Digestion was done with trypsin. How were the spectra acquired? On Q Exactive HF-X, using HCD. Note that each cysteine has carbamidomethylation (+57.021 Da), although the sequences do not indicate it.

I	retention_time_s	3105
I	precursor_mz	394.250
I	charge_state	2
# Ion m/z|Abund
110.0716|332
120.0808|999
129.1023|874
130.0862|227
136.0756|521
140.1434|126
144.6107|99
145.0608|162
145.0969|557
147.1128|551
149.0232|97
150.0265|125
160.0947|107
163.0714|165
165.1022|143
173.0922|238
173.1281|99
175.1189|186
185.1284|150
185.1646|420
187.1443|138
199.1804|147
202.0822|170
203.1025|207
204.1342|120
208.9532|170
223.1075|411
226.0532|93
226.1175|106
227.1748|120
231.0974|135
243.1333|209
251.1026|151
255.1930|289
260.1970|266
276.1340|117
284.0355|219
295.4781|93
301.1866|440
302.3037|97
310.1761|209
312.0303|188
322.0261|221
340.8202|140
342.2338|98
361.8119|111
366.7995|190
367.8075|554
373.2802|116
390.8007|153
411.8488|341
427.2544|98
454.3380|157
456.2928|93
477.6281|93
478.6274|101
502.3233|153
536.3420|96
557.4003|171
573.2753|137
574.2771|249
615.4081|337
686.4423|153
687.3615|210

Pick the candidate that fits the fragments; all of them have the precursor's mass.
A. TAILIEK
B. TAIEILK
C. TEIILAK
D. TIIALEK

Answer B: TAIEILK.

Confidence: 0.99
Fragment annotation: y1 at 147.11, y2 at 260.20, y3 at 373.28, y4 at 502.32, y5 at 615.41, y6 at 686.44, b2 at 173.09, y1-18 at 129.10, y1-17 at 130.09, a2 at 145.10